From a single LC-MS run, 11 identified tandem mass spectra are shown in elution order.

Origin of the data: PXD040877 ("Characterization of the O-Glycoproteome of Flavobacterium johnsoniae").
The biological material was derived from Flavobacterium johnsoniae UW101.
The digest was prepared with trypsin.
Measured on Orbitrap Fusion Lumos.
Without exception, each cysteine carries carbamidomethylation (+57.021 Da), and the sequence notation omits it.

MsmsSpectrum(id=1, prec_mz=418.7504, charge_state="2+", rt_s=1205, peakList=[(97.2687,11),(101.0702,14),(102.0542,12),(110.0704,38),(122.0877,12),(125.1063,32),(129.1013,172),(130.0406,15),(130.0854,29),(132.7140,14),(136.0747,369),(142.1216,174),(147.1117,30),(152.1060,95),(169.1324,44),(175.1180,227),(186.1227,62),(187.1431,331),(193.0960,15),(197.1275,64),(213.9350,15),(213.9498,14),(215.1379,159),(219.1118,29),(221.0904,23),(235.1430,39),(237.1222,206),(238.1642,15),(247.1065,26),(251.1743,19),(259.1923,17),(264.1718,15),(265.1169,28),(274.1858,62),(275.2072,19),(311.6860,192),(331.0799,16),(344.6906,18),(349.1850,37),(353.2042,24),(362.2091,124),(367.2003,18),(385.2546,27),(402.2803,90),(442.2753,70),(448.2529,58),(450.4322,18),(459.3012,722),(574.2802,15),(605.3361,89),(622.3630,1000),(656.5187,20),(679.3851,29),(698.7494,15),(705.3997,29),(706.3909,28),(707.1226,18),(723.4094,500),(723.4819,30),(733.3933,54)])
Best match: LTYGKVR [confident, 99%]
Error: -6.4 ppm
Cleavages seen: 6 of 6
Species: Flavobacterium johnsoniae
Observed mass: 835.486 Da
Fragment ions: {"175.1180": "y1", "274.1858": "y2", "402.2803": "y3", "459.3012": "y4", "622.3630": "y5", "311.6860": "y5^2", "723.4094": "y6", "362.2091": "y6^2", "215.1379": "b2", "385.2546": "y3-NH3", "442.2753": "y4-NH3", "605.3361": "y5-NH3", "705.3997": "y6-H2O", "706.3909": "y6-NH3", "353.2042": "y6-H2O^2", "197.1275": "b2-H2O", "187.1431": "a2", "186.1227": "int(GK)", "193.0960": "int(YG-CO)", "221.0904": "int(YG)", "237.1222": "int(TY-CO)", "247.1065": "int(TY-H2O)", "265.1169": "int(TY)", "349.1850": "int(YGK)", "448.2529": "int(YGKV)", "136.0747": "Imm-Y"}

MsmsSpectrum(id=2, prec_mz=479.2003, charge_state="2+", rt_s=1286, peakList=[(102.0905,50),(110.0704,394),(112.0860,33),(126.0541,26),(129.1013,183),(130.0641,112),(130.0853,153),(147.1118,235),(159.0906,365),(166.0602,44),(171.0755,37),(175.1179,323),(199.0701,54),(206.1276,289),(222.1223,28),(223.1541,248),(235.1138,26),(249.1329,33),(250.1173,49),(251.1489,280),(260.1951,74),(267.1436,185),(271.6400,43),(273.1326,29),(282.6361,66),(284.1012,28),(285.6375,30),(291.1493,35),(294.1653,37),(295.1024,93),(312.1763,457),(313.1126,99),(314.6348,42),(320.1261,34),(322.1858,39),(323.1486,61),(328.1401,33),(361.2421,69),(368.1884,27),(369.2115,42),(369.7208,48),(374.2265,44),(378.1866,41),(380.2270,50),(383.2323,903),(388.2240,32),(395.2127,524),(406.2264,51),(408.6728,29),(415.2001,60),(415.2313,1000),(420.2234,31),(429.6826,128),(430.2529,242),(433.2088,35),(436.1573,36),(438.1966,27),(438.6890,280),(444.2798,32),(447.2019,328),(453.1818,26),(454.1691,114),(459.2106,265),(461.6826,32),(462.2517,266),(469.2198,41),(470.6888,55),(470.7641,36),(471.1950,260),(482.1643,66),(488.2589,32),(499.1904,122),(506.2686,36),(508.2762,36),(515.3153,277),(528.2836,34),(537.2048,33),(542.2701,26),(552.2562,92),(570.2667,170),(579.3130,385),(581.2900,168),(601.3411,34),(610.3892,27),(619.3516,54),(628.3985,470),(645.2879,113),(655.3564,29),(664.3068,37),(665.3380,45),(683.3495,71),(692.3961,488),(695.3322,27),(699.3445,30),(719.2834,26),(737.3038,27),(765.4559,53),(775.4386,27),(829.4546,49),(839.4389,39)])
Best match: [Gln->pyro-Glu]-QSNWM[Oxidation]HR [confident, 99%]
Error: -6.5 ppm
Cleavages seen: 5 of 6
Species: Flavobacterium johnsoniae
Observed mass: 956.386 Da
Fragment ions: {"175.1179": "y1", "312.1763": "y2", "459.2106": "y3", "645.2879": "y4", "323.1486": "y4^2", "199.0701": "b2", "313.1126": "b3", "499.1904": "b4", "294.1653": "y2-H2O", "395.2127": "y3-CH4SO", "581.2900": "y4-CH4SO", "291.1493": "y4-CH4SO^2", "314.6348": "y4-NH3^2", "695.3322": "y5-CH4SO", "295.1024": "b3-H2O", "482.1643": "b4-NH3", "719.2834": "b6-CH4SO", "171.0755": "a2", "471.1950": "a4", "447.2019": "parent-CH4SO^2", "470.6888": "parent-NH3^2", "110.0704": "Imm-H", "112.0860": "Imm-R-NH3", "159.0906": "Imm-W"}

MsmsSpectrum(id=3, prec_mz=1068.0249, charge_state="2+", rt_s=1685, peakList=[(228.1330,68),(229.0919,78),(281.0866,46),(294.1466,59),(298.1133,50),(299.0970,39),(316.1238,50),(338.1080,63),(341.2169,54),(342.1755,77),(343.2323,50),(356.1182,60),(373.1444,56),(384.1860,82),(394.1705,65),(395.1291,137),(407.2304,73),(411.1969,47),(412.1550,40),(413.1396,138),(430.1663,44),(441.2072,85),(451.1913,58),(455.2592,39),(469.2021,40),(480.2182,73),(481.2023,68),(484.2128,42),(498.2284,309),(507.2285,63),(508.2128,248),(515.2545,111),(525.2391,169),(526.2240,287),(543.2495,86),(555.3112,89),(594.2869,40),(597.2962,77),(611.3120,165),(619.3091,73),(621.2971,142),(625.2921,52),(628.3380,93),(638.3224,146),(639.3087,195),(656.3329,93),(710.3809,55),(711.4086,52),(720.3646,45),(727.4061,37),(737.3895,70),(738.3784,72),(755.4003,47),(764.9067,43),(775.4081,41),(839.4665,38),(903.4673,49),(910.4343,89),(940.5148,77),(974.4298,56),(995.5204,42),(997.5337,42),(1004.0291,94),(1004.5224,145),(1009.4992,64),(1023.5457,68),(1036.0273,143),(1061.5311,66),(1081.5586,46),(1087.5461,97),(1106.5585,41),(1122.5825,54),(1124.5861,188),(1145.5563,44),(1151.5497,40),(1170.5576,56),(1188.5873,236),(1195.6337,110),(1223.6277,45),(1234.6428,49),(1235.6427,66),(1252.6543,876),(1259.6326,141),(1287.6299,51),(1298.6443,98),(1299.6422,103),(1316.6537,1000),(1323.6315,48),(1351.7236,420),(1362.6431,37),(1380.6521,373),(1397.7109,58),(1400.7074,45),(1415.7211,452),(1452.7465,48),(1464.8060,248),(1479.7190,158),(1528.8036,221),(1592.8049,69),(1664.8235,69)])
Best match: GGSNGGLLVGATM[Oxidation]TQRPDLM[Oxidation]K [confident, 99%]
Error: -7.4 ppm
Cleavages seen: 14 of 20
Species: Flavobacterium johnsoniae
Observed mass: 2134.035 Da
Fragment ions: {"294.1466": "y2", "407.2304": "y3", "619.3091": "y5", "775.4081": "y6", "903.4673": "y7", "1004.5224": "y8", "1151.5497": "y9", "1323.6315": "y11", "1380.6521": "y12", "1479.7190": "y13", "1592.8049": "y14", "316.1238": "b4", "373.1444": "b5", "430.1663": "b6", "543.2495": "b7", "656.3329": "b8", "755.4003": "b9", "343.2323": "y3-CH4SO", "555.3112": "y5-CH4SO", "711.4086": "y6-CH4SO", "839.4665": "y7-CH4SO", "940.5148": "y8-CH4SO", "1087.5461": "y9-CH4SO", "1259.6326": "y11-CH4SO", "1316.6537": "y12-CH4SO", "1362.6431": "y12-H2O", "1415.7211": "y13-CH4SO", "1528.8036": "y14-CH4SO", "298.1133": "b4-H2O", "299.0970": "b4-NH3", "356.1182": "b5-NH3", "412.1550": "b6-H2O", "413.1396": "b6-NH3", "525.2391": "b7-H2O", "526.2240": "b7-NH3", "638.3224": "b8-H2O", "639.3087": "b8-NH3", "737.3895": "b9-H2O", "738.3784": "b9-NH3", "1452.7465": "b16-CH4SO", "1664.8235": "b18-CH4SO", "515.2545": "a7", "628.3380": "a8", "727.4061": "a9", "1036.0273": "parent-CH4SO^2", "228.1330": "int(GGL)", "229.0919": "int(NGG)", "341.2169": "int(GGLL)", "342.1755": "int(NGGL)"}

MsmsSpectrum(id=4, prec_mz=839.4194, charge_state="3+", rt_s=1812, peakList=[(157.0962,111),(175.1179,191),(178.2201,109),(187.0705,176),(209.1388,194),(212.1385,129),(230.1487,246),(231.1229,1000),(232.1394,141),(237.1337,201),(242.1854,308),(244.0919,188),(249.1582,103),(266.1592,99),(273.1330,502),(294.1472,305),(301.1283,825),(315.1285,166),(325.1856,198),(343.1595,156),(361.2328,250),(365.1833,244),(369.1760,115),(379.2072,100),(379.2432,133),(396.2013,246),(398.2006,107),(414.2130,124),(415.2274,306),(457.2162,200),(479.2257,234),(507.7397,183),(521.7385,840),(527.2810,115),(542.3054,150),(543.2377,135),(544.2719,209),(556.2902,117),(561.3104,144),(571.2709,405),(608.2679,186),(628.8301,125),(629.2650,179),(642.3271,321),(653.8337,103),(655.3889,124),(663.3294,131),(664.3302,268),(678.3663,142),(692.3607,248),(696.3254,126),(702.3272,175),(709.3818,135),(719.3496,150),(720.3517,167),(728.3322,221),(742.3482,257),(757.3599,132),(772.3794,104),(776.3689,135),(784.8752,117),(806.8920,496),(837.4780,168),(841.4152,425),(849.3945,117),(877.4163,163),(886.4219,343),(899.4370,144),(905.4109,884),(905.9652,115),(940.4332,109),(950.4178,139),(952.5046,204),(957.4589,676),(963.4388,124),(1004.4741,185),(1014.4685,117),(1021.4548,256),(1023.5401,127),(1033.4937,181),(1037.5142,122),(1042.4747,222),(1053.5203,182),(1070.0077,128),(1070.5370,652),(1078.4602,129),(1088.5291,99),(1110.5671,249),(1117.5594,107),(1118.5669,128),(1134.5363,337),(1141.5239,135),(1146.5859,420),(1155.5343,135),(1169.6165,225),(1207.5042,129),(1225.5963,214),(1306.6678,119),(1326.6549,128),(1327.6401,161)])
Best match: IKHYISAFGEHVIANEVENAM[Oxidation]K [confident, 99%]
Error: -6.6 ppm
Cleavages seen: 13 of 21
Species: Flavobacterium johnsoniae
Observed mass: 2515.236 Da
Fragment ions: {"294.1472": "y2", "365.1833": "y3", "479.2257": "y4", "608.2679": "y5", "950.4178": "y8", "1021.4548": "y9", "1134.5363": "y10", "242.1854": "b2", "379.2432": "b3", "542.3054": "b4", "655.3889": "b5", "1146.5859": "b10", "642.3271": "b11^2", "230.1487": "y2-CH4SO", "415.2274": "y4-CH4SO", "544.2719": "y5-CH4SO", "772.3794": "y7-CH4SO", "886.4219": "y8-CH4SO", "957.4589": "y9-CH4SO", "1070.5370": "y10-CH4SO", "1169.6165": "y11-CH4SO", "1306.6678": "y12-CH4SO", "361.2328": "b3-H2O"}

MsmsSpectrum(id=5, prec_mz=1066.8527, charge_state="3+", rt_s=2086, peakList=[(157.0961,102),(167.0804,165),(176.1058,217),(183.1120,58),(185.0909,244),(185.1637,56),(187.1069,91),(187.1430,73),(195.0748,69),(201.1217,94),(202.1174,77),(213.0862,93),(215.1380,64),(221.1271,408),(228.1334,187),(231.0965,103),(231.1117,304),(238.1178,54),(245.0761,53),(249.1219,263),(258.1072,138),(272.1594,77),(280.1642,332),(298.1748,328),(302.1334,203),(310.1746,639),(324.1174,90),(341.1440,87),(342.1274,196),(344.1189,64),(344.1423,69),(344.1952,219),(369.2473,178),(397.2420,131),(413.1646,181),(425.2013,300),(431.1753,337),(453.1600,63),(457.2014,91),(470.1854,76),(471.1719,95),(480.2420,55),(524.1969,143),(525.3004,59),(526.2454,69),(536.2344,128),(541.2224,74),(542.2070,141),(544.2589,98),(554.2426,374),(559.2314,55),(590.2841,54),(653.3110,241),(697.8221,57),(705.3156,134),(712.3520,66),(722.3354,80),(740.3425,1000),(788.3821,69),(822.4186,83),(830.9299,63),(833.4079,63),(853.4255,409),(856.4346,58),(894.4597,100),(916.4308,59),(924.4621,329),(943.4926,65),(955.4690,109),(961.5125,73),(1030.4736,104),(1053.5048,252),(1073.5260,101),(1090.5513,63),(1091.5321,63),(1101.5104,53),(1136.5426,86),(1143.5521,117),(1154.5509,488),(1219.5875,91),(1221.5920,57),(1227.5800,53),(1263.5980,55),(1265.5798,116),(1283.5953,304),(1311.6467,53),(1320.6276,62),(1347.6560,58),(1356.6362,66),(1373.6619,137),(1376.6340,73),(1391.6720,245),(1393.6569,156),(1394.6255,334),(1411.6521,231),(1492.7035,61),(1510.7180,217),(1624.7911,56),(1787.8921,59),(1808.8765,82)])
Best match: FTLNNDKKEETAPSLVQETEAISVEDYK [confident, 99%]
Error: -7.9 ppm
Cleavages seen: 22 of 27
Species: Flavobacterium johnsoniae
Observed mass: 3197.536 Da
Fragment ions: {"310.1746": "y2", "425.2013": "y3", "554.2426": "y4", "653.3110": "y5", "740.3425": "y6", "853.4255": "y7", "924.4621": "y8", "1053.5048": "y9", "1154.5509": "y10", "1283.5953": "y11", "1411.6521": "y12", "1510.7180": "y13", "249.1219": "b2", "590.2841": "b5", "705.3156": "b6", "833.4079": "b7", "961.5125": "b8", "1090.5513": "b9", "1219.5875": "b10", "1320.6276": "b11", "1391.6720": "b12", "788.3821": "b14^2", "1787.8921": "b16", "894.4597": "b16^2", "1073.5260": "b19^2", "536.2344": "y4-H2O", "722.3354": "y6-H2O", "1136.5426": "y10-H2O", "1265.5798": "y11-H2O", "1394.6255": "y12-NH3", "697.8221": "y12-NH3^2", "1492.7035": "y13-H2O", "231.1117": "b2-H2O", "344.1952": "b3-H2O", "943.4926": "b8-H2O", "1373.6619": "b12-H2O", "1221.5920": "b22-NH3^2", "221.1271": "a2", "157.0961": "int(PS-CO)", "167.0804": "int(PS-H2O)", "183.1120": "int(SL-H2O)", "185.0909": "int(PS)", "187.1069": "int(SV)", "187.1430": "int(TL-CO)", "201.1217": "int(SL)", "213.0862": "int(ET-H2O)", "215.1380": "int(TL)", "228.1334": "int(LN)", "231.0965": "int(ET)", "245.0761": "int(ED)", "258.1072": "int(QE)", "272.1594": "int(AIS)", "280.1642": "int(PSL-H2O)", "298.1748": "int(PSL)", "302.1334": "int(ETA)", "344.1189": "int(NND)", "344.1423": "int(VED)", "397.2420": "int(PSLV)", "431.1753": "int(EETA)", "457.2014": "int(LNND)", "525.3004": "int(PSLVQ)"}

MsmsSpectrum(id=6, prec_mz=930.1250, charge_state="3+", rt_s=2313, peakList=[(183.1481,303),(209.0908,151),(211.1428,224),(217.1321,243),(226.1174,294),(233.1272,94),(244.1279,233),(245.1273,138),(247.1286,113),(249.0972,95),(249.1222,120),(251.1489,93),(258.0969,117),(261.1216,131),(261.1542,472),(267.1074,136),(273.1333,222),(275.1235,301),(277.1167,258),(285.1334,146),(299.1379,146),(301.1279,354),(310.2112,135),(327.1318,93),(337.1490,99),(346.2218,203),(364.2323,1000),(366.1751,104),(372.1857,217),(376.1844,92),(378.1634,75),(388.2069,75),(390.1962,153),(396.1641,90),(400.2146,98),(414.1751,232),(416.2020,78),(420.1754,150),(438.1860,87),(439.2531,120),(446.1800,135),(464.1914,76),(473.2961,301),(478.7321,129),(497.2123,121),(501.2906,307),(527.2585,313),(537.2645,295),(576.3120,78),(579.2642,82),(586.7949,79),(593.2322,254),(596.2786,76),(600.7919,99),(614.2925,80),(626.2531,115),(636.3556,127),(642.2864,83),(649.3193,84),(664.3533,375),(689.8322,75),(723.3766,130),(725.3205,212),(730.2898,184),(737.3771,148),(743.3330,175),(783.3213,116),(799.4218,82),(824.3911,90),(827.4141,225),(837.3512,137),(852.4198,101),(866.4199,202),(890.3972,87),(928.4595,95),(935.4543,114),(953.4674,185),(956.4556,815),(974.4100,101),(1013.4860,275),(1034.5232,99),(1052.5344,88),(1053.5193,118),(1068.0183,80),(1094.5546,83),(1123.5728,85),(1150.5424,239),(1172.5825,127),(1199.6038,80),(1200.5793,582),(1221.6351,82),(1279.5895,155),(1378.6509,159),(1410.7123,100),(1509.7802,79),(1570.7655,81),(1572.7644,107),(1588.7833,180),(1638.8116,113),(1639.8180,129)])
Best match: ILHHYYEPFPIVEHFETVFENK [confident, 99%]
Error: -5.9 ppm
Cleavages seen: 17 of 21
Species: Flavobacterium johnsoniae
Observed mass: 2787.353 Da
Fragment ions: {"261.1542": "y2", "390.1962": "y3", "537.2645": "y4", "737.3771": "y6", "866.4199": "y7", "1013.4860": "y8", "1150.5424": "y9", "1279.5895": "y10", "1378.6509": "y11", "689.8322": "y11^2", "1588.7833": "y13", "364.2323": "b3", "501.2906": "b4", "251.1489": "b4^2", "664.3533": "b5", "827.4141": "b6", "956.4556": "b7", "478.7321": "b7^2", "527.2585": "b8^2", "1200.5793": "b9", "600.7919": "b9^2", "649.3193": "b10^2", "1410.7123": "b11", "1509.7802": "b12", "1638.8116": "b13", "244.1279": "y2-NH3", "372.1857": "y3-H2O", "346.2218": "b3-H2O", "1068.0183": "b17-H2O^2", "473.2961": "a4", "636.3556": "a5", "799.4218": "a6", "928.4595": "a7", "1172.5825": "a9", "183.1481": "int(PI-CO)", "211.1428": "int(PI)", "217.1321": "int(PF-CO)", "245.1273": "int(PF)", "247.1286": "int(HH-CO)", "249.0972": "int(EH-H2O)", "249.1222": "int(FE-CO)", "267.1074": "int(EH)", "273.1333": "int(HY-CO)", "275.1235": "int(HH)", "277.1167": "int(FE)", "285.1334": "int(HF)", "299.1379": "int(YY-CO)", "301.1279": "int(HY)", "310.2112": "int(PIV)", "327.1318": "int(YY)", "366.1751": "int(VEH)", "376.1844": "int(VFE)", "378.1634": "int(FET)", "388.2069": "int(LHH)", "396.1641": "int(EHF-H2O)", "414.1751": "int(EHF)", "438.1860": "int(HHY)", "439.2531": "int(PIVE)", "464.1914": "int(HYY)", "576.3120": "int(PIVEH)", "593.2322": "int(HYYE)", "723.3766": "int(PIVEHF)", "1639.8180": "b13+i"}

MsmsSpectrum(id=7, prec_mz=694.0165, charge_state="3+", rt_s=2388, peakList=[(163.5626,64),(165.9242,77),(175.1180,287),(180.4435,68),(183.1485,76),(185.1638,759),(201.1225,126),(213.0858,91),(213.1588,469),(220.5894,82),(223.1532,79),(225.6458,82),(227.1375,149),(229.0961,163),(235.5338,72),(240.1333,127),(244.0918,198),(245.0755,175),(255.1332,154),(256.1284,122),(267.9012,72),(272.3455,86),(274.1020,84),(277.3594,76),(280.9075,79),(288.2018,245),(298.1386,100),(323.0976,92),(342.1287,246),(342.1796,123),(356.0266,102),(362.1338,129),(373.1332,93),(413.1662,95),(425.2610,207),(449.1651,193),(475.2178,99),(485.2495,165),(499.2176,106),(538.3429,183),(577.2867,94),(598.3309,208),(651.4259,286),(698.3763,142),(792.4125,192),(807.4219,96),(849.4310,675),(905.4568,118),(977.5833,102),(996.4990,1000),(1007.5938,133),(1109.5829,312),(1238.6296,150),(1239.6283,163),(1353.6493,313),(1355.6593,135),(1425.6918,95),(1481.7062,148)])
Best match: VILSGEGADEIFGGHLYFR [confident, 99%]
Error: -7.1 ppm
Cleavages seen: 11 of 18
Species: Flavobacterium johnsoniae
Observed mass: 2079.028 Da
Fragment ions: {"175.1180": "y1", "485.2495": "y3", "598.3309": "y4", "792.4125": "y6", "849.4310": "y7", "996.4990": "y8", "1109.5829": "y9", "1238.6296": "y10", "1353.6493": "y11", "1481.7062": "y13", "213.1588": "b2", "185.1638": "a2", "201.1225": "int(LS)", "244.0918": "int(GEG)", "245.0755": "int(DE)", "274.1020": "int(SGE)", "373.1332": "int(EGAD)", "1239.6283": "y10+i"}

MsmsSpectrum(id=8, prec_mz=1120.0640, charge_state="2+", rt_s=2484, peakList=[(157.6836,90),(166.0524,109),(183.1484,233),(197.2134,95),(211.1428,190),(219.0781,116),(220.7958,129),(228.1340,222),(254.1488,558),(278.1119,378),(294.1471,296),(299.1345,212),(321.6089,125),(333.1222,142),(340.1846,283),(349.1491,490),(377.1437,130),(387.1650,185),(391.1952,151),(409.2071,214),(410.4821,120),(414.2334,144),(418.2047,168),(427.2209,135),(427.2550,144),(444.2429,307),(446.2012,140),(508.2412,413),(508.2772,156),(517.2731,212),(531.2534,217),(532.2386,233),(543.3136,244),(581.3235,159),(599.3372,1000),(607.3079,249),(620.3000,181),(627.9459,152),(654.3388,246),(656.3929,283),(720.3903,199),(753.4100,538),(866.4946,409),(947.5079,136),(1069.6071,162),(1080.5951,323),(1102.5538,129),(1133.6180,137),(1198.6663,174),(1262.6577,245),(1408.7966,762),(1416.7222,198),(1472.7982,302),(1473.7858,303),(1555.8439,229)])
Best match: ASIYNAM[Oxidation]PIESVQVLVDVM[Oxidation]K [fairly confident, 90%]
Error: -6.3 ppm
Cleavages seen: 9 of 19
Species: Flavobacterium johnsoniae
Observed mass: 2238.113 Da
Fragment ions: {"294.1471": "y2", "508.2412": "y4", "607.3079": "y5", "720.3903": "y6", "947.5079": "y8", "1133.6180": "y10", "1262.6577": "y11", "1472.7982": "y13", "620.3000": "b6", "444.2429": "y4-CH4SO", "543.3136": "y5-CH4SO", "656.3929": "y6-CH4SO", "1198.6663": "y11-CH4SO", "1408.7966": "y13-CH4SO", "254.1488": "b3-H2O", "531.2534": "b5-H2O", "532.2386": "b5-NH3", "333.1222": "int(NAM[Oxidation])", "340.1846": "int(PIE)", "349.1491": "int(YNA)", "391.1952": "int(IYN)", "414.2334": "int(SVQV)", "427.2550": "int(VLVD)", "654.3388": "int(PIESVQ)"}

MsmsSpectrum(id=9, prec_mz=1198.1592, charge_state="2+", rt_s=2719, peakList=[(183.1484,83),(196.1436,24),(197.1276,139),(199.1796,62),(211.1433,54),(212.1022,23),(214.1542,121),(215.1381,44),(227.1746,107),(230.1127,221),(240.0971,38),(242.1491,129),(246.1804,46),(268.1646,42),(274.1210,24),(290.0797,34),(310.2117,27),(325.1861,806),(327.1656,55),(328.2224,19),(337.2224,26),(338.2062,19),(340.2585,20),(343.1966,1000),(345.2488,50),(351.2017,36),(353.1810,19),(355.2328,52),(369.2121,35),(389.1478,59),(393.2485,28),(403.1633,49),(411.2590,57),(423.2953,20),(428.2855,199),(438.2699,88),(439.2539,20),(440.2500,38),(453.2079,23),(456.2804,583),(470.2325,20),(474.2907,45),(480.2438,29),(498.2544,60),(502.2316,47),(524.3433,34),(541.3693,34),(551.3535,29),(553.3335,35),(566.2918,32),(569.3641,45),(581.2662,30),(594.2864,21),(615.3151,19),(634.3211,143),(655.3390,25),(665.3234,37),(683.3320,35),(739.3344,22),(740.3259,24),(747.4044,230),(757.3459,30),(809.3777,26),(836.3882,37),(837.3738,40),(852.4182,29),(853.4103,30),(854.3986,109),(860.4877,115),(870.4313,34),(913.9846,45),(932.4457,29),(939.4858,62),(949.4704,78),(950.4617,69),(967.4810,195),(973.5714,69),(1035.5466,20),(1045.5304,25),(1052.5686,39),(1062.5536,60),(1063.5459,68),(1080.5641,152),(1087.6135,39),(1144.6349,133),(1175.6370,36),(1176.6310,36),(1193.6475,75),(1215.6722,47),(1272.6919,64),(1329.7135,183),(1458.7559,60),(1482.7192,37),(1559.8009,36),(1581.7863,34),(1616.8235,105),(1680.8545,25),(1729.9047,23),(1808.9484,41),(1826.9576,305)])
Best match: ITQIIPLGTEGGAGNLILCEVVK [confident, 99%]
Error: -6.4 ppm
Cleavages seen: 20 of 22
Species: Flavobacterium johnsoniae
Observed mass: 2394.304 Da
Fragment ions: {"246.1804": "y2", "345.2488": "y3", "474.2907": "y4", "634.3211": "y5", "747.4044": "y6", "860.4877": "y7", "973.5714": "y8", "1087.6135": "y9", "1144.6349": "y10", "1215.6722": "y11", "1272.6919": "y12", "1329.7135": "y13", "1458.7559": "y14", "1559.8009": "y15", "1616.8235": "y16", "1729.9047": "y17", "1826.9576": "y18", "913.9846": "y18^2", "215.1381": "b2", "343.1966": "b3", "456.2804": "b4", "569.3641": "b5", "328.2224": "y3-NH3", "1808.9484": "y18-H2O", "197.1276": "b2-H2O", "325.1861": "b3-H2O", "438.2699": "b4-H2O", "439.2539": "b4-NH3", "551.3535": "b5-H2O", "428.2855": "a4", "541.3693": "a5", "183.1484": "int(IP-CO)", "199.1796": "int(II-CO)", "211.1433": "int(IP)", "212.1022": "int(TQ-H2O)", "214.1542": "int(QI-CO)", "227.1746": "int(II)", "230.1127": "int(TQ)", "242.1491": "int(QI)", "268.1646": "int(PLG)", "274.1210": "int(LC)", "290.0797": "int(CE)", "340.2585": "int(LIL)", "355.2328": "int(QII)", "369.2121": "int(PLGT)", "389.1478": "int(CEV)", "403.1633": "int(LCE)", "498.2544": "int(PLGTE)", "502.2316": "int(LCEV)"}

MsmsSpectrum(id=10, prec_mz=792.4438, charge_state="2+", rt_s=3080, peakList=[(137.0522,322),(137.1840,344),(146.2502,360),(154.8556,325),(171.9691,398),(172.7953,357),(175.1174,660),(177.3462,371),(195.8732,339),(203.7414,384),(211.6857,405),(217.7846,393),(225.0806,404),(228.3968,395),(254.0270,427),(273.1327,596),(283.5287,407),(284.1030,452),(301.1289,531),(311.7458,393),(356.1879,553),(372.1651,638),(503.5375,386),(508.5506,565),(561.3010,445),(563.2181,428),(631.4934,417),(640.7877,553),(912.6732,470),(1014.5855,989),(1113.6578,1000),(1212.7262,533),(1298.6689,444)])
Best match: NWAVVAEAIQTILR [fairly confident, 90%]
Error: -6.4 ppm
Cleavages seen: 5 of 13
Species: Flavobacterium johnsoniae
Observed mass: 1582.873 Da
Fragment ions: {"175.1174": "y1", "1014.5855": "y9", "1113.6578": "y10", "1212.7262": "y11", "301.1289": "b2", "372.1651": "b3", "284.1030": "b2-NH3", "273.1327": "a2"}

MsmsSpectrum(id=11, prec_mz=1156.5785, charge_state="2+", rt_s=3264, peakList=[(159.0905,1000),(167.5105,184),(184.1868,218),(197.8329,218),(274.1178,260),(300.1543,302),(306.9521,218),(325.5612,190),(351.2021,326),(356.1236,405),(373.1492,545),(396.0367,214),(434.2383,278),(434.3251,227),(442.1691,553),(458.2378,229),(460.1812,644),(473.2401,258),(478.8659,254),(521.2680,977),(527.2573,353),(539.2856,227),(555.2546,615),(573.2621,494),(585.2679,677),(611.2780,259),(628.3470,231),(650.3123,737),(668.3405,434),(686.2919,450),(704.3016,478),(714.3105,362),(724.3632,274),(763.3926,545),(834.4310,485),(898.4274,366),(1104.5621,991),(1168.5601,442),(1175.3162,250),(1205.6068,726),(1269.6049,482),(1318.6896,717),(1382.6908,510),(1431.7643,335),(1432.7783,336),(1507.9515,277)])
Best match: ISWADLMILTGNVALESM[Oxidation]GFK [fairly confident, 90%]
Error: -7.3 ppm
Cleavages seen: 9 of 20
Species: Flavobacterium johnsoniae
Observed mass: 2311.142 Da
Fragment ions: {"351.2021": "y3", "585.2679": "y5", "714.3105": "y6", "898.4274": "y8", "1168.5601": "y11", "1269.6049": "y12", "1382.6908": "y13", "458.2378": "b4", "573.2621": "b5", "434.2383": "y4-CH4SO", "521.2680": "y5-CH4SO", "650.3123": "y6-CH4SO", "763.3926": "y7-CH4SO", "834.4310": "y8-CH4SO", "1104.5621": "y11-CH4SO", "1205.6068": "y12-CH4SO", "1318.6896": "y13-CH4SO", "555.2546": "b5-H2O", "668.3405": "b6-H2O", "300.1543": "int(ADL)", "373.1492": "int(WAD)", "460.1812": "int(SWAD)", "473.2401": "int(DLMI)", "159.0905": "Imm-W"}